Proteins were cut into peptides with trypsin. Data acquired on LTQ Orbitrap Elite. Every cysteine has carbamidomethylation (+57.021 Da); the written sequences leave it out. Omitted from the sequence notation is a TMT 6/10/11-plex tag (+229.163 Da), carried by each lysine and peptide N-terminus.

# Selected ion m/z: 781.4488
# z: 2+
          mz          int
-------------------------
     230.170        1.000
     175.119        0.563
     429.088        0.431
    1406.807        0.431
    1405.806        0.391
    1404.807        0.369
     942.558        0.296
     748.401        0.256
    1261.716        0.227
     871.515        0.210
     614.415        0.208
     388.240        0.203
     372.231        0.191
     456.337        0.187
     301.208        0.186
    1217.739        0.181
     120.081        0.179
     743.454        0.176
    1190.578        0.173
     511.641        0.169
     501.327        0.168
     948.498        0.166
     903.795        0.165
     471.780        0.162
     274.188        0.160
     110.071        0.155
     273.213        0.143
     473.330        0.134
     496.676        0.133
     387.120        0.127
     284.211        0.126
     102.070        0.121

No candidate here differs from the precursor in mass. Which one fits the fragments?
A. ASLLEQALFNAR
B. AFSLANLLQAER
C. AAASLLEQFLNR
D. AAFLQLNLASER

It is A, ASLLEQALFNAR. Matched b and y ions by option: 9 for A, 2 for B, 2 for C and 2 for D.

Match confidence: very strong
Peak labels:
230.17 tag ion
175.12 y1
942.56 b7
1261.72 y11
871.52 b6
614.42 b4
388.24 b2
301.21 b1
120.08 Imm-F
743.45 b5
501.33 b3
948.50 y8
273.21 a1
473.33 a3